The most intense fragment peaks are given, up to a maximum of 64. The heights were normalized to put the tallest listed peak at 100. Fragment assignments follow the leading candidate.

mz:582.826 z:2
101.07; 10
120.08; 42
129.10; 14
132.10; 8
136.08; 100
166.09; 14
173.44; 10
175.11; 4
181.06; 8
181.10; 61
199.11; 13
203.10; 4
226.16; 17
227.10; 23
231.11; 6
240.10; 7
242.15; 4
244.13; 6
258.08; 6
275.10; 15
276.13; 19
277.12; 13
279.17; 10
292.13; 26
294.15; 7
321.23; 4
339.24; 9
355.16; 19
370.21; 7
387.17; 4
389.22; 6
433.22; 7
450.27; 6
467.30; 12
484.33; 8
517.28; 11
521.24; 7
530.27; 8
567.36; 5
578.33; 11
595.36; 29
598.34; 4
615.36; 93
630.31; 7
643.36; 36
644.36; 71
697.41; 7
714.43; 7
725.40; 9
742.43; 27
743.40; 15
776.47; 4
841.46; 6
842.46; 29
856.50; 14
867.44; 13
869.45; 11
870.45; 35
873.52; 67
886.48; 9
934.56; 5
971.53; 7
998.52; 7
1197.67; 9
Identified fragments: 136.08 [Imm-Y], 873.52 [y7], 120.08 [Imm-F], 595.36 [int. PKIQQ], 742.43 [int. PKIQQF], 292.13 [b2], 275.10 [b2-NH3], 856.50 [y7-NH3], 467.30 [int. QPKI], 869.45 [b7-NH3], 517.28 [b4], 279.17 [y2], 101.07 [Imm-Q], 886.48 [b7], 339.24 [int. PKI], 132.10 [y1], 370.21 [int. IQQ], 389.22 [y3-H2O], 776.47 [y6]
Putative IDs:
1) YQPKIQQFL (almost certain)
Explained intensity: 38% | Bond coverage: 5 of 8 | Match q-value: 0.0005 | From protein: Fanconi anemia group I protein (FANCI, Q9NVI1) | Location: 923-931 | Protein's organism: Homo sapiens

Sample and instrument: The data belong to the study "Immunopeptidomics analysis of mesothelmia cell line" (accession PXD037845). The biological source of the sample is Homo sapiens. Digestion enzyme: none used. Data acquired on Orbitrap Fusion.